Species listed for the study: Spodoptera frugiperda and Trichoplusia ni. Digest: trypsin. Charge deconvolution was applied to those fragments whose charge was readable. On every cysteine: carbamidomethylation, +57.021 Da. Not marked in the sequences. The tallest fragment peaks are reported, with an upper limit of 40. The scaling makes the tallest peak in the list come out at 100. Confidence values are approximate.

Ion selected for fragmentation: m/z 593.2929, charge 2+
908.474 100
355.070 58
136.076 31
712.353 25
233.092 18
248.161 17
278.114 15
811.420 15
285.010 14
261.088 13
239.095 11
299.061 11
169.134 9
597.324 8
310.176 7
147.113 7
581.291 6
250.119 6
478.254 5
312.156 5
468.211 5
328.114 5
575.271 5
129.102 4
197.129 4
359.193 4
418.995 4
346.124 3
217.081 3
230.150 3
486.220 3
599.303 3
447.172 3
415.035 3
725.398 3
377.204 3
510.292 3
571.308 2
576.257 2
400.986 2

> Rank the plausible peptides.
YNPVDSSIYK
Certainty: high

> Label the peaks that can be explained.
[(147.113, "y1"), (310.176, "y2"), (510.292, "y4"), (597.324, "y5"), (712.353, "y6"), (811.420, "y7"), (908.474, "y8"), (278.114, "b2"), (129.102, "y1-H2O"), (261.088, "b2-NH3"), (250.119, "a2"), (169.134, "PV-CO internal"), (197.129, "PV internal"), (312.156, "PVD internal"), (486.220, "PVDSS internal"), (599.303, "PVDSSI internal"), (136.076, "immonium Y")]

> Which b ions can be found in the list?
b2.